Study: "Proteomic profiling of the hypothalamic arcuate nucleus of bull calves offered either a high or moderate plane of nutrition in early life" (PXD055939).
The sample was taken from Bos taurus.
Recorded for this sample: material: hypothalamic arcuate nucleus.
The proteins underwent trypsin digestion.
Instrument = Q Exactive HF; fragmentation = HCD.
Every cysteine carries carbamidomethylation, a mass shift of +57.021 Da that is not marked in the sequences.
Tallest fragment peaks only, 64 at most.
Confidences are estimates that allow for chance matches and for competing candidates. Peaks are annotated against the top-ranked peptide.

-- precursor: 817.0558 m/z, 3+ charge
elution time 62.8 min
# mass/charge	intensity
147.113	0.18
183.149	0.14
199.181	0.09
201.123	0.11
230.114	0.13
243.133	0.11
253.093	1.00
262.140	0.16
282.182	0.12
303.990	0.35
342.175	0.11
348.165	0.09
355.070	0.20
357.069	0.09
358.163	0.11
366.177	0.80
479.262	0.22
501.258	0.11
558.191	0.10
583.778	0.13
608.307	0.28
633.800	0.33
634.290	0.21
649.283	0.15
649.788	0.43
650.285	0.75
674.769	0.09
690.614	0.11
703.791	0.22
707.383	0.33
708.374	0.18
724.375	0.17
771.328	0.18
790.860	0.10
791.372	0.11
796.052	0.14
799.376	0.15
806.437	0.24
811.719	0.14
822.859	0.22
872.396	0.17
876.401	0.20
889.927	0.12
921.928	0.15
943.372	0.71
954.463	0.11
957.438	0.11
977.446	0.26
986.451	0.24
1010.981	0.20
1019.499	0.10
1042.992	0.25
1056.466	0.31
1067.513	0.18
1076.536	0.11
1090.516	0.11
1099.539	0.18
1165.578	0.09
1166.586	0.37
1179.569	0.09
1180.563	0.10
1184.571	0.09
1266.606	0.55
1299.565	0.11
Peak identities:
147.113 → y1 +K
262.140 → y2 +D
771.328 → y6
943.372 → y8 +GD
1056.466 → y9 +I
1266.606 → y11 +PL
633.800 → y11++
822.859 → y15++
872.396 → y16++ +V
921.928 → y17++ +V
253.093 → b2 +DH
366.177 → b3 +I
479.262 → b4 +I
790.860 → y15-CH4SO++
889.927 → y17-CH4SO++
977.446 → y18-NH3++
1090.516 → y20-NH3++
348.165 → b3-H2O
1165.578 → b11-H2O
583.778 → b11-NH3++
Potential peptides: {"DHIIQVVGSSM[+15.9949]PLIGDHQDEDK": "90%"}
Modifications: oxidation on M11 | Molecular formula: C103H165N29O38S | Calculated mass: 2448.1591 Da | Precursor mass error: -5.5 ppm | Observed mass: 2448.146 Da | Residues whose order the peaks leave open: D1-H2, G8-M11, P12-L13, G15-D16, H17-E20